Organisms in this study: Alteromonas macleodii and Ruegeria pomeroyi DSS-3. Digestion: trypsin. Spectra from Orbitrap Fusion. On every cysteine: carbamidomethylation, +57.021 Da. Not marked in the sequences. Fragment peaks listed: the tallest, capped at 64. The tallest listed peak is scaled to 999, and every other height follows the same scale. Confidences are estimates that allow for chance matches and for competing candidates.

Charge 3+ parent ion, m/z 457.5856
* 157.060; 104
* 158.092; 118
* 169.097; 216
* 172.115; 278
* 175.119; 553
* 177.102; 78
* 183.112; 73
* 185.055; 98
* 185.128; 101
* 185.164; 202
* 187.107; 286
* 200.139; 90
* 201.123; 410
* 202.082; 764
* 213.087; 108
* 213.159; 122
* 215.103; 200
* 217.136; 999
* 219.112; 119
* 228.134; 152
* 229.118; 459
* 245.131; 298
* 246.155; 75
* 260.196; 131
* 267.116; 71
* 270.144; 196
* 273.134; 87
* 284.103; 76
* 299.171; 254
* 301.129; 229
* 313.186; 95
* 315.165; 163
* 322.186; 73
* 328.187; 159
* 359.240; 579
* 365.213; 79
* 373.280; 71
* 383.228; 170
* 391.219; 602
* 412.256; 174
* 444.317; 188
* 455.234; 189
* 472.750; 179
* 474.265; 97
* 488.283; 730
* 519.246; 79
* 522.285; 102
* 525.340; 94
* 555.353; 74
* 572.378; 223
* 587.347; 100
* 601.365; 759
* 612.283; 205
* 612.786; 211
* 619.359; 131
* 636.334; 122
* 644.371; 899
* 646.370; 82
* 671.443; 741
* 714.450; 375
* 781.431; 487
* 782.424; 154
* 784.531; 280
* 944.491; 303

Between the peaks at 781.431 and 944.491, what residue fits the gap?
A difference of 163.060 is observed; it matches tyrosine (Y), residue mass 163.063.

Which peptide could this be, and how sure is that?
  VDLVYHGLDLAR 99%

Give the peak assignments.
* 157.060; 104 unassigned
* 158.092; 118 y1-NH3+
* 169.097; 216 unassigned
* 172.115; 278 unassigned
* 175.119; 553 y1+
* 177.102; 78 unassigned
* 183.112; 73 unassigned
* 185.055; 98 unassigned
* 185.128; 101 unassigned
* 185.164; 202 unassigned
* 187.107; 286 a2+
* 200.139; 90 unassigned
* 201.123; 410 unassigned
* 202.082; 764 unassigned
* 213.087; 108 unassigned
* 213.159; 122 unassigned
* 215.103; 200 b2+
* 217.136; 999 unassigned
* 219.112; 119 unassigned
* 228.134; 152 unassigned
* 229.118; 459 unassigned
* 245.131; 298 unassigned
* 246.155; 75 y2+
* 260.196; 131 unassigned
* 267.116; 71 unassigned
* 270.144; 196 unassigned
* 273.134; 87 unassigned
* 284.103; 76 unassigned
* 299.171; 254 unassigned
* 301.129; 229 unassigned
* 313.186; 95 unassigned
* 315.165; 163 unassigned
* 322.186; 73 unassigned
* 328.187; 159 b3+
* 359.240; 579 y3+
* 365.213; 79 unassigned
* 373.280; 71 unassigned
* 383.228; 170 unassigned
* 391.219; 602 y7++
* 412.256; 174 unassigned
* 444.317; 188 unassigned
* 455.234; 189 unassigned
* 472.750; 179 y8++
* 474.265; 97 y4+
* 488.283; 730 unassigned
* 519.246; 79 unassigned
* 522.285; 102 y9++
* 525.340; 94 unassigned
* 555.353; 74 unassigned
* 572.378; 223 unassigned
* 587.347; 100 y5+
* 601.365; 759 unassigned
* 612.283; 205 unassigned
* 612.786; 211 unassigned
* 619.359; 131 unassigned
* 636.334; 122 y11++
* 644.371; 899 y6+
* 646.370; 82 unassigned
* 671.443; 741 unassigned
* 714.450; 375 unassigned
* 781.431; 487 y7+
* 782.424; 154 unassigned
* 784.531; 280 unassigned
* 944.491; 303 y8+
Likely co-fragmented peptide: MLVQAILK (2+, m/z 458.29): b2+ 245.131, y2+ 260.196, y3+ 373.280, y4+ 444.317, y5+ 572.378, y6+ 671.443, y7+ 784.531